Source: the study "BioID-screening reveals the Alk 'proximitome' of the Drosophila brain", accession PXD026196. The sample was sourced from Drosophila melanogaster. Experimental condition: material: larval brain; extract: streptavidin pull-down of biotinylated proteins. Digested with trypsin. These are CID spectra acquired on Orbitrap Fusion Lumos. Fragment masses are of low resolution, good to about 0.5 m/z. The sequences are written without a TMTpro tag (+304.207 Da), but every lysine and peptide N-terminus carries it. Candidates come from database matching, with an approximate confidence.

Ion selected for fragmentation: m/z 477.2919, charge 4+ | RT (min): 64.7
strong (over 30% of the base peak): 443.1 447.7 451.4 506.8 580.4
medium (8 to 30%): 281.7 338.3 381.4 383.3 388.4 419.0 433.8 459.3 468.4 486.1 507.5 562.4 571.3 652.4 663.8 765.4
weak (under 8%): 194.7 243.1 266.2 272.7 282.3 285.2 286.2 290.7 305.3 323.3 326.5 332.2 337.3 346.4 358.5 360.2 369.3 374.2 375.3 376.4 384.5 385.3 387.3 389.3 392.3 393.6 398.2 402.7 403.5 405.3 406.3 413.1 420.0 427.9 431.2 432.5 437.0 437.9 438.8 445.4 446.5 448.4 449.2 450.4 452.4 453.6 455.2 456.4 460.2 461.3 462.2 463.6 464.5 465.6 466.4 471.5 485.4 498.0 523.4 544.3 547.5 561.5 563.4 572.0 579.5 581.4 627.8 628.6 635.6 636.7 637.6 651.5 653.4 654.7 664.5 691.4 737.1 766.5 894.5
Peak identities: 451.4 (y1 +K) | 580.4 (y2 +E) | 506.8 (y3 2+ +K) | 571.3 (y4 2+ +E) | 381.4 (y4 3+) | 419.0 (y5 3+ +L) | 523.4 (b2 +FA) | 652.4 (b3 +E) | 765.4 (b4 +L) | 383.3 (b4 2+) | 894.5 (b5 +E) | 447.7 (b5 2+) | 663.8 (b6 2+ +K) | 562.4 (y2-H2O or y4-H2O 2+) | 581.4 (y2 M+1) | 653.4 (b3 M+1) | 766.5 (b4 M+1)
What it could be:
* FAELEKEK	99%
Monoisotopic mass: 1905.1393 Da; Share of listed intensity explained: 43%; Bond coverage: 6 of 7; Protein match: Large ribosomal subunit protein uL15 (RpL27A, P41092); Protein positions: 88-95; Protein's organism: Drosophila melanogaster; Stretches of unproven order: F1-A2